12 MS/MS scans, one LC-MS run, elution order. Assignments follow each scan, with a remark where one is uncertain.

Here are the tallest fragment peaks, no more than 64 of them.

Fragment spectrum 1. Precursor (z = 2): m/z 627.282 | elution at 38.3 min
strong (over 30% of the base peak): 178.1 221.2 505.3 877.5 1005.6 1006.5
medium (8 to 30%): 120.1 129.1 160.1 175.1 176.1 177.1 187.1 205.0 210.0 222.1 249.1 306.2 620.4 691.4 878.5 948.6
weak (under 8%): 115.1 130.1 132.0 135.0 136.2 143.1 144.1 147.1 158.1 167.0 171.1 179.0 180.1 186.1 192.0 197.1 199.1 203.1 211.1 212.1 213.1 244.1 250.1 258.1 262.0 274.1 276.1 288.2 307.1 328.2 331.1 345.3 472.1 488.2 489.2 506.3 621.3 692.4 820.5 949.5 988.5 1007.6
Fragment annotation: 175.1 is y1 +R | 345.3 is y3 +GL | 505.3 is y4 +C[+57.0215] | 620.4 is y5 +D | 691.4 is y6 +A | 820.5 is y7 +E | 877.5 is y8 +G | 948.6 is y9 +A | 1005.6 is y10 +G | 249.1 is b2 +TF | 306.2 is b3 +G | 328.2 is y3-NH3 | 488.2 is y4-NH3 | 988.5 is y10-NH3 | 221.2 is a2 | 120.1 is imm F | 506.3 is y4 13C | 621.3 is y5 13C | 692.4 is y6 13C | 878.5 is y8 13C | 949.5 is y9 13C | 1006.5 is y10 13C
Peptide matches:
1. TFGAGEADC[+57.0215]GLR 0.99
PTMs: carbamidomethylation on C9
Calculated monoisotopic mass: 1252.5506 Da
Observed mass: 1252.549 Da

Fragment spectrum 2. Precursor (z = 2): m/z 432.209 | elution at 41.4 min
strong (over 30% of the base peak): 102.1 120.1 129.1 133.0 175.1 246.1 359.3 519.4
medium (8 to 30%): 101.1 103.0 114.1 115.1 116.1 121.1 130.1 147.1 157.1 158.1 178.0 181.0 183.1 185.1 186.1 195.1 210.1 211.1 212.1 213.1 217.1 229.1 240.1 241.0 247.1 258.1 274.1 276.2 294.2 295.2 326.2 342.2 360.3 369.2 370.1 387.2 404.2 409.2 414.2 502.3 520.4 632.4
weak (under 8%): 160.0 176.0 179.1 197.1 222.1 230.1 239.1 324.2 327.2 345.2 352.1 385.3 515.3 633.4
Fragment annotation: 116.1 is y1 +P | 274.1 is y3 +SA | 519.4 is y6 +SSA | 324.2 is y7^2 +K | 217.1 is b2 +TD | 414.2 is b4-H2O or y5-H2O | 520.4 is y6 13C
Peptide matches:
1. TDKSSASAP 0.15
2. DPEIDFK 0.10
More than one peptide fits the precursor and some of the fragments.
Observed mass: 862.403 Da

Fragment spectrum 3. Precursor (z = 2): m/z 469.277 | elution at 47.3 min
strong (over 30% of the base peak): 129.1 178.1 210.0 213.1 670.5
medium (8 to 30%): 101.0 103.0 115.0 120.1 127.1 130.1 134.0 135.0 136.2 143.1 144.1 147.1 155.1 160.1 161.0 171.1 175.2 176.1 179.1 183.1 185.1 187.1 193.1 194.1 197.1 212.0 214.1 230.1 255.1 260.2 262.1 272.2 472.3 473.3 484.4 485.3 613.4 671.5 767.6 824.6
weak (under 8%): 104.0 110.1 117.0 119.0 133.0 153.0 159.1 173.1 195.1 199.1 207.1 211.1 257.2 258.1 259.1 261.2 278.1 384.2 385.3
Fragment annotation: 175.2 is y1 +R | 272.2 is y2 +P | 385.3 is y3 +L | 484.4 is y4 +V | 613.4 is y5 +E | 670.5 is y6 +G | 767.6 is y7 +P | 384.2 is y7^2 | 824.6 is y8 +G | 171.1 is b2 +LG | 255.1 is y2-NH3 | 153.0 is b2-H2O | 143.1 is a2 | 671.5 is y6 13C
Peptide matches:
1. LGPGEVLPR 0.90
PTMs: none
Calculated monoisotopic mass: 936.5393 Da
Observed mass: 936.539 Da

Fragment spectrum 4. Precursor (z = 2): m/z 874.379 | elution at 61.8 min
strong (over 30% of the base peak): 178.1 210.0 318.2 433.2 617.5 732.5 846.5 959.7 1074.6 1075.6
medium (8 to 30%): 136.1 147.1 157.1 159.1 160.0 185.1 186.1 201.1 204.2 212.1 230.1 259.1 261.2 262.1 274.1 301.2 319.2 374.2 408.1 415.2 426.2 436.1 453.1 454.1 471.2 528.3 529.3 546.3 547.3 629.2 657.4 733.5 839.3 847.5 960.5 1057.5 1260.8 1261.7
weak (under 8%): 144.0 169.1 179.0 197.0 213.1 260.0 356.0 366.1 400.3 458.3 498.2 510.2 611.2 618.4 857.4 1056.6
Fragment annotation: 147.1 is y1 +K | 204.2 is y2 +G | 261.2 is y3 +G | 318.2 is y4 +G | 433.2 is y5 +D | 546.3 is y6 +L | 617.5 is y7 +A | 732.5 is y8 +D | 846.5 is y9 +N | 959.7 is y10 +L | 1074.6 is y11 +D | 1260.8 is y12 +W | 259.1 is b3 +SGN | 374.2 is b4 +D | 186.1 is y2-H2O | 301.2 is y4-NH3 | 528.3 is y6-H2O | 1056.6 is y11-H2O | 1057.5 is y11-NH3 | 356.0 is b4-H2O | 471.2 is b5-NH3 | 657.4 is b6-NH3 | 159.1 is imm W | 547.3 is y6 13C | 618.4 is y7 13C | 733.5 is y8 13C | 847.5 is y9 13C | 960.5 is y10 13C | 1075.6 is y11 13C | 1261.7 is y12 13C
Peptide matches:
1. SGNDNWDLNDALDGGGK 0.99
PTMs: none
Calculated monoisotopic mass: 1746.7445 Da
Observed mass: 1746.743 Da

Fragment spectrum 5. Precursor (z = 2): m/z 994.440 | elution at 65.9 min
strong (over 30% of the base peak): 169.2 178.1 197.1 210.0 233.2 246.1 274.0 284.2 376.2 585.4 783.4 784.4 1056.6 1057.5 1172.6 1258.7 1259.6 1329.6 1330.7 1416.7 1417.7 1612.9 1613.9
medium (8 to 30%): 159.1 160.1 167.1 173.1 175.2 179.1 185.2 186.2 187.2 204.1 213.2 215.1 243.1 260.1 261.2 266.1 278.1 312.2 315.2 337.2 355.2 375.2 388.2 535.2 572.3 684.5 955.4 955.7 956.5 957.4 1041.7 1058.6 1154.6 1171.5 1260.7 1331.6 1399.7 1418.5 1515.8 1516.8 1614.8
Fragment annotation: 175.2 is y1 +R | 246.1 is y2 +A | 375.2 is y3 +E | 783.4 is y6 +FTC[+57.0215] | 955.4 is y8 +GD | 1056.6 is y9 +T | 1171.5 is y10 +D | 1258.7 is y11 +S | 1329.6 is y12 +A | 1416.7 is y13 +S | 1515.8 is y14 +V | 1612.9 is y15 +P | 261.2 is b2 +IF | 376.2 is b3 +D | 572.3 is b5 +PV | 1154.6 is y10-NH3 | 1399.7 is y13-NH3 | 243.1 is b2-H2O | 233.2 is a2 | 784.4 is y6 13C | 1057.5 is y9 13C | 1259.6 is y11 13C | 1330.7 is y12 13C | 1417.7 is y13 13C | 1516.8 is y14 13C | 1613.9 is y15 13C
Peptide matches:
1. IFDPVSASDTGDFTC[+57.0215]EAR 0.99
PTMs: carbamidomethylation on C15
Calculated monoisotopic mass: 1986.8629 Da
Observed mass: 1986.865 Da

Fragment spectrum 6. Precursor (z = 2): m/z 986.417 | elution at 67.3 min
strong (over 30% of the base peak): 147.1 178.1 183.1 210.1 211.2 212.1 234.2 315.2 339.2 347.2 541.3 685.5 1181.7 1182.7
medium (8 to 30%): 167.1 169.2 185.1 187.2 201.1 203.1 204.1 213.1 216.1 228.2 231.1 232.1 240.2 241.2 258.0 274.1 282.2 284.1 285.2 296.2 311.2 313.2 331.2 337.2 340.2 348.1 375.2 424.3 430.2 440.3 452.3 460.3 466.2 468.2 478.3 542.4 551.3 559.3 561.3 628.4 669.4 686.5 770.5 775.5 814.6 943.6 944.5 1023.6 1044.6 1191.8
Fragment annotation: 147.1 is y1 +K | 315.2 is y3 +PA | 430.2 is y4 +D | 559.3 is y5 +E | 775.5 is y7 +DT | 1023.6 is y9 +FT | 1181.7 is y11 +GT | 375.2 is b3 +DVC[+57.0215] | 561.3 is b5 +AD | 201.1 is y2-NH3 | 187.2 is a2 | 347.2 is a3 | 1182.7 is y11 13C
Peptide matches:
1. DVC[+57.0215]ADMVGTFTDTEDPAK 0.99
PTMs: carbamidomethylation on C3
Calculated monoisotopic mass: 1970.8238 Da
Observed mass: 1970.819 Da

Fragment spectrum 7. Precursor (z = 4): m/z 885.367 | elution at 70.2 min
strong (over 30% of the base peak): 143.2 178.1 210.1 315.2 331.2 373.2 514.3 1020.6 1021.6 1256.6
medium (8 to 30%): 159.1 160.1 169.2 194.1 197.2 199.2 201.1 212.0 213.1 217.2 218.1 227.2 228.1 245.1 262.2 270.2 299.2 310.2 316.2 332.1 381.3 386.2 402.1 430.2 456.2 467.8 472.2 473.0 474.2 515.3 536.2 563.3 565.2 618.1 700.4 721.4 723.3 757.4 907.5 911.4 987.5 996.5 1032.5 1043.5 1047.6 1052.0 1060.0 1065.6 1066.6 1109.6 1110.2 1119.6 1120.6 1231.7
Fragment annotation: 563.3 is y5 | 723.3 is y6 +C[+57.0215] | 1020.6 is y8 +HC[+57.0215] | 1119.6 is y9 +V | 1256.6 is y10 +H | 1060.0 is y17^2 | 1109.6 is y18^2 +V | 1231.7 is y20^2 +PF | 299.2 is b2 +[+57.0215]-LQ | 386.2 is b3 +S | 514.3 is b5 +GA | 700.4 is b6 +W | 757.4 is b7 +G | 143.2 is a1 | 159.1 is imm W | 1021.6 is y8 13C | 1120.6 is y9 13C
Peptide matches:
1. [+57.0215]-LQSGAWGC[+57.0215]C[+57.0215]PFVQAVC[+57.0215]C[+57.0215]EDHVHC[+57.0215]C[+57.0215]PSGFR 0.70
Observed mass: 3537.439 Da

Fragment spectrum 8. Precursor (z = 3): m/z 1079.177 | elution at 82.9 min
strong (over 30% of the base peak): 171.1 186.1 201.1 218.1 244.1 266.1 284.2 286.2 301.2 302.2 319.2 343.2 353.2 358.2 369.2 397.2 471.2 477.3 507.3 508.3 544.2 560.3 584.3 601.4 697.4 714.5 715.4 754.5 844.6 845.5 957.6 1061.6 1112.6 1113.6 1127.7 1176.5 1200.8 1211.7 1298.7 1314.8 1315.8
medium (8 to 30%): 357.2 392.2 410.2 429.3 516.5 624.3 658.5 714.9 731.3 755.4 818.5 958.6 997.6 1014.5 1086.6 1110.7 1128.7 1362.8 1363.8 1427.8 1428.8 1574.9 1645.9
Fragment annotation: 218.1 is y2 +AK | 319.2 is y3 +T | 477.3 is y5 +SA | 624.3 is y6 +M[+15.9949] | 818.5 is y8 +GH | 410.2 is y8^2 | 1061.6 is y10 +EN | 1176.5 is y11 +D | 1362.8 is y13 +SV | 186.1 is b1 +[+57.0215]-K | 301.2 is b2 +D | 584.3 is b5 +PEG | 697.4 is b6 +L | 844.6 is b7 +F | 957.6 is b8 +L | 1314.8 is b11 +QDN | 1427.8 is b12 +I | 714.5 is b12^2 | 284.2 is b2-NH3 | 1200.8 is b10 or b21-H2O^2 | 845.5 is b7 13C | 958.6 is b8 13C | 1315.8 is b11 13C | 1363.8 is y13 13C | 1428.8 is b12 13C
Peptide matches:
1. [+57.0215]-KDPEGLFLQDNIVAEFSVDENGHM[+15.9949]SATAK 0.60
2. K[+57.0215]DPEGLFLQDNIVAEFSVDENGHM[+15.9949]SATAK 0.10
Same sequence; the site is what is uncertain.
Observed mass: 3234.509 Da

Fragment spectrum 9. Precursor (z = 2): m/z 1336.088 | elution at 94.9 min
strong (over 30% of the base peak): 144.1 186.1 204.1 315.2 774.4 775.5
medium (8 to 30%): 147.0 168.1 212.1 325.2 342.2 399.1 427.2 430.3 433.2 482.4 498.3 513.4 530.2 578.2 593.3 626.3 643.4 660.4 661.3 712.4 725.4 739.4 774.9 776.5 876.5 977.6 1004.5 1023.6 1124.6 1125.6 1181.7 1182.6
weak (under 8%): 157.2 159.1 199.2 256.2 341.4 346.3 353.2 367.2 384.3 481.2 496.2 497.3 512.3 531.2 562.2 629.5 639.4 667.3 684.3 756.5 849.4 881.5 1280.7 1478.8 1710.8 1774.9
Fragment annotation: 147.0 is y1 +K | 315.2 is y3 +PA | 430.3 is y4 +D | 660.4 is y6 +TE | 876.5 is y8 +TD | 1023.6 is y9 +F | 1124.6 is y10 +T | 1181.7 is y11 +G | 1280.7 is y12 +V | 157.2 is b1 +[+43.0058]-L | 384.3 is b3 +LN | 498.3 is b4 +N | 684.3 is b5 +W | 643.4 is y6-NH3 | 367.2 is b3-NH3 | 481.2 is b4-NH3 | 667.3 is b5-NH3 | 881.5 is b7-NH3 | 159.1 is imm W | 1125.6 is y10 13C | 1182.6 is y11 13C
Peptide matches:
1. [+43.0058]-LLNNWDVC[+57.0215]ADM[+15.9949]VGTFTDTEDPAK 0.80
Observed mass: 2670.161 Da

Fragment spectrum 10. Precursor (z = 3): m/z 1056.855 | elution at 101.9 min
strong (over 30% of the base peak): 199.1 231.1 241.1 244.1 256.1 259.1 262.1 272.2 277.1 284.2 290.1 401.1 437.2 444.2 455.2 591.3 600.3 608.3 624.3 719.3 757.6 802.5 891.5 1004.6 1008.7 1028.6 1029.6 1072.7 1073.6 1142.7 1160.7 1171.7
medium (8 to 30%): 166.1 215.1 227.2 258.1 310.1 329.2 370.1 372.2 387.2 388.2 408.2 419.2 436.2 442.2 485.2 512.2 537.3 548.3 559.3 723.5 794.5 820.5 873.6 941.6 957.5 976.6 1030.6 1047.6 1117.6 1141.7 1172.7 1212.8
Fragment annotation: 408.2 is y3 +FNK | 537.3 is y4 +E | 624.3 is y5 +S | 723.5 is y6 +V | 794.5 is y7 +A | 941.6 is y8 +F | 1028.6 is y9 +S | 1141.7 is y10 +L | 1212.8 is y11 +A | 757.6 is b7 | 957.5 is b9 +EA | 1072.7 is b10 +D | 1171.7 is b11 +V | 1172.7 is b11 13C
Peptide matches:
1. RLLGGLM[+15.9949]EADVNEEGVQEALSFAVSEFNK 0.99
PTMs: oxidation on M7
Calculated monoisotopic mass: 3167.5445 Da
Observed mass: 3167.543 Da

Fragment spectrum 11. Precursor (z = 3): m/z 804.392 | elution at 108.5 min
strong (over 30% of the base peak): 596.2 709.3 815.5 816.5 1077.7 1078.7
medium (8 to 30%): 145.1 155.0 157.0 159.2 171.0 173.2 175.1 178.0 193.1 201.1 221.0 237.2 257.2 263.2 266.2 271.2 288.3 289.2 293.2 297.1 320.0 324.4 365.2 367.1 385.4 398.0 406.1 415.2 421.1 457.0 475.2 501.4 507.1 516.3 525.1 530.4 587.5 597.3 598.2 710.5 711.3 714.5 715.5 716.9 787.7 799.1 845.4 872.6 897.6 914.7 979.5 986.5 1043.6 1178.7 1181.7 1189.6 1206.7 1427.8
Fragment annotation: 175.1 is y1 +R | 288.3 is y2 +L | 530.4 is y4 +QN | 714.5 is y6 +AL | 815.5 is y7 +T | 914.7 is y8 +V | 1077.7 is y9 +Y | 1206.7 is y10 +E | 320.0 is b2 +[+57.0215]-M[+15.9949]D | 596.2 is b4 +FE | 709.3 is b5 +L | 872.6 is b6 +Y | 799.1 is b12^2 | 271.2 is y2-NH3 | 897.6 is y8-NH3 | 1189.6 is y10-NH3 | 597.3 is b4 13C | 710.5 is b5 13C | 816.5 is y7 13C
Peptide matches:
1. [+57.0215]-M[+15.9949]DFELYLGYEYVTALQNLR 0.70
Observed mass: 2410.154 Da

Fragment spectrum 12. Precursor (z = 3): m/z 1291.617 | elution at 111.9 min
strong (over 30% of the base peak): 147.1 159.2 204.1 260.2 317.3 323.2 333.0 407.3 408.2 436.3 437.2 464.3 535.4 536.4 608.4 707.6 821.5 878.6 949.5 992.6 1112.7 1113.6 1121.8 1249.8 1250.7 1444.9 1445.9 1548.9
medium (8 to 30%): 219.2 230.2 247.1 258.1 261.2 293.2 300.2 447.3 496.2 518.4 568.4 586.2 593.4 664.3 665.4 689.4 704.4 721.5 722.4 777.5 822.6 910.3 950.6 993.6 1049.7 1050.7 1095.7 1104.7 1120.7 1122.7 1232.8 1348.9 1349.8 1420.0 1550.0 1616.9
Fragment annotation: no assignments
Peptide matches: unidentified
Observed mass: 3871.829 Da

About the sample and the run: The sample was digested using trypsin. The fragmentation method was HCD. Fragments were measured at unit resolution, so match them within 0.5 m/z.